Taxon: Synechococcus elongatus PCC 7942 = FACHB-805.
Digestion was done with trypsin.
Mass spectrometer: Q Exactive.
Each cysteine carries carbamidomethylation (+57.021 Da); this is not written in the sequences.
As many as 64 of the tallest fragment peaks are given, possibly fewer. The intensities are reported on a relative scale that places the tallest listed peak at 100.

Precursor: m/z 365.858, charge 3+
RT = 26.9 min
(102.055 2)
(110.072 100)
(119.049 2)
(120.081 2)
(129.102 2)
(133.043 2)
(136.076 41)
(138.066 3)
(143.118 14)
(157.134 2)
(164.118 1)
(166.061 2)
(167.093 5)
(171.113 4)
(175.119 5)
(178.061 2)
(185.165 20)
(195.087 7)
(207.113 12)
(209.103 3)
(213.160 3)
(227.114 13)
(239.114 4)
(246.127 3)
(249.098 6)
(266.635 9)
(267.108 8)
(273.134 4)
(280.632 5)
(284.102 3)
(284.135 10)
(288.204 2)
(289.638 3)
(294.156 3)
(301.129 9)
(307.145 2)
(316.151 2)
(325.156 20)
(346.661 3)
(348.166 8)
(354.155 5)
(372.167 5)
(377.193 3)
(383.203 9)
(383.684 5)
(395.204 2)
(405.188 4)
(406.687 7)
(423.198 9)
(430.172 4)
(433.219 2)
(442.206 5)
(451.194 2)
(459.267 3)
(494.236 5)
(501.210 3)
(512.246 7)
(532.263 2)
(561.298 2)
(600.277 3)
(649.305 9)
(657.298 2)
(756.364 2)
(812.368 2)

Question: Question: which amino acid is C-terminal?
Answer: It is alanine (A).

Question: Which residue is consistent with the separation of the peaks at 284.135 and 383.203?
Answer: Here the gap is 99.068, a match for valine (V) with its residue mass of 99.068.

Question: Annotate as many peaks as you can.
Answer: 227.114 [y2]; 284.135 [y3]; 383.203 [y4]; 512.246 [y5]; 649.305 [y6]; 325.156 [y6^2+]; 812.368 [y7]; 406.687 [y7^2+]; 442.206 [y8^2+]; 213.160 [b2]; 209.103 [y2-18]; 494.236 [y5-18]; 316.151 [y6-18^2+]; 185.165 [a2]; 143.118 [internal VA-28]; 167.093 [internal GH-28]; 171.113 [internal VA]; 195.087 [internal GH]; 239.114 [internal HE-28]; 249.098 [internal HE-18]; 267.108 [internal HE]; 273.134 [internal YH-28]; 294.156 [internal VGH]; 301.129 [internal YH]; 372.167 [internal AYH]; 423.198 [internal HEVG]; 430.172 [internal YHE]; 501.210 [internal AYHE]; 102.055 [imm(E)]; 110.072 [imm(H)]; 136.076 [imm(Y)]

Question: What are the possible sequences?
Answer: IVAYHEVGHA
Estimated confidence: 99%

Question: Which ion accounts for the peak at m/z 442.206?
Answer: m/z 442.206, ion y8^2+, the last 8 residues (AYHEVGHA), charge 2+.